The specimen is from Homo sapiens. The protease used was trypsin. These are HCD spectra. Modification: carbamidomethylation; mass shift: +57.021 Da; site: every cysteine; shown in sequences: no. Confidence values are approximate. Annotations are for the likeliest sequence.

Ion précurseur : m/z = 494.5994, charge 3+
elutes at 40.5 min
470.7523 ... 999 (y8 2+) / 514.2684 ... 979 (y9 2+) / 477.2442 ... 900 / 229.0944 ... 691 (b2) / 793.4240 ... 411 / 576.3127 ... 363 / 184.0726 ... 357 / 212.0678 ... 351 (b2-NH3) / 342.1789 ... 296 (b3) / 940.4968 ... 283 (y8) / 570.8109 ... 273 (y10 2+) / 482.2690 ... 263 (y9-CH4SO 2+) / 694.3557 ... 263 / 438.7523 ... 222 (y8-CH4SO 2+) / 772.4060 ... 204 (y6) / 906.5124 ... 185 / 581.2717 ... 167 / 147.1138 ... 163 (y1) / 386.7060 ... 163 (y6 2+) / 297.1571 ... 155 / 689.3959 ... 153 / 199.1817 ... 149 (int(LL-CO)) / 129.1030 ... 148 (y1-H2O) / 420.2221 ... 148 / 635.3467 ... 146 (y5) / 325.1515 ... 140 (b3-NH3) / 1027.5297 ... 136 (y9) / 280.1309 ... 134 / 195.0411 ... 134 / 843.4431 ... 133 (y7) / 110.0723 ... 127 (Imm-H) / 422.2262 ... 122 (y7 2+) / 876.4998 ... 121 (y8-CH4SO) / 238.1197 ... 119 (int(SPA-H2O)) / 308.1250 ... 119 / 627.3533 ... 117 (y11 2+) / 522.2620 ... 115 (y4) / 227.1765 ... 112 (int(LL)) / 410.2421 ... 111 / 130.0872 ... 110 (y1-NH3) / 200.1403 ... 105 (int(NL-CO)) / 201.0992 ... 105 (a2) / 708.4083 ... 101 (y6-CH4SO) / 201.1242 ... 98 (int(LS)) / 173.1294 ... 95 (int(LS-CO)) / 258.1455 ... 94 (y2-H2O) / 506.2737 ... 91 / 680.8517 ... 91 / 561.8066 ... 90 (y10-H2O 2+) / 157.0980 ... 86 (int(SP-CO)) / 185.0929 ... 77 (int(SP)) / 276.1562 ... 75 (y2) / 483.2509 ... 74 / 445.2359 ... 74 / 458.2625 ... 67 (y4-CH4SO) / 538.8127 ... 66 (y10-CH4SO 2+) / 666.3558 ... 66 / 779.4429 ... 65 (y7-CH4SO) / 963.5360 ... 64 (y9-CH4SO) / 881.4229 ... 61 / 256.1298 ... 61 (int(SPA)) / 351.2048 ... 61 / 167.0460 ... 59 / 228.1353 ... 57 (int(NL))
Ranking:
1. NNLLSPAHIM[Oxidation]VEK (confident)
Modifications: oxidation on M10; Molecular formula: C64H108N18O20S; Calculated mass: 1480.7708 Da; Precursor mass error: +3.8 ppm; Bond coverage: 10 of 12; Taxon: Homo sapiens